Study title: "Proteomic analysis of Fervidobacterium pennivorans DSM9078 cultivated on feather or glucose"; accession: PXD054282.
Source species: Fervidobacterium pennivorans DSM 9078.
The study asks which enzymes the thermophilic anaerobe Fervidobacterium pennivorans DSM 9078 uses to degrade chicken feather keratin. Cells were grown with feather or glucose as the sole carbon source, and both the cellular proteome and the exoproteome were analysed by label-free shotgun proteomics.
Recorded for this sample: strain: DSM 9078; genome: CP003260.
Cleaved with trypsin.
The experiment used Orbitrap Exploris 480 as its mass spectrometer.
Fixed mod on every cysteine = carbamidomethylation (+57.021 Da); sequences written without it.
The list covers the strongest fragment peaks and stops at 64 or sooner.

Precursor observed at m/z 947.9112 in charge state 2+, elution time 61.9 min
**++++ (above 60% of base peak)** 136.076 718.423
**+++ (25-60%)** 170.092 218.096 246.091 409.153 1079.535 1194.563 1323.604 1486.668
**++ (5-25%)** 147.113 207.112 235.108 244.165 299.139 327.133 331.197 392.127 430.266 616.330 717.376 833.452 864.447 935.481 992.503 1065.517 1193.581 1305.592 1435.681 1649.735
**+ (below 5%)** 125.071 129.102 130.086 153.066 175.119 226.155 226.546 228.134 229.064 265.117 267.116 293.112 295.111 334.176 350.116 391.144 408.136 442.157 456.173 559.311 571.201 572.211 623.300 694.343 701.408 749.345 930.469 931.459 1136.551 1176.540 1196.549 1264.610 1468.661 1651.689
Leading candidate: NMYYEDSGAFTGEVSPK
Conf.: firm
Modified residues: none
Molecular formula: C83H119N19O30S
Calculated monoisotopic mass: 1893.8091 Da
Error: -0.7 ppm
Explained intensity: 69%
From protein: Triosephosphate isomerase (tpiA, H9UA75)
Species: Fervidobacterium pennivorans
Order not shown by the fragments: N1-M2
Peak labels:
imm(Y) 136.076
b3 409.153
b2 246.091
a2 218.096
y14 1486.668
y13 1323.604
y12 1194.563
y11 1079.535
y3 331.197
y2 244.165
y10 992.503
y8 864.447
YY-CO internal 299.139
y7 717.376
y6 616.330
y15 1649.735
y4 430.266
y9 935.481
YY internal 327.133
b3-NH3 392.127
y13-H2O 1305.592
y1 147.113
YE internal 293.112
b2-NH3 229.064
y1-H2O 129.102
MY-CO internal 267.116
y14-H2O 1468.661
b4 572.211
y5 559.311
y2-H2O 226.155
b3-H2O 391.144
MY internal 295.111
YYED internal 571.201
YYE internal 456.173
YE-CO internal 265.117
y1-NH3 130.086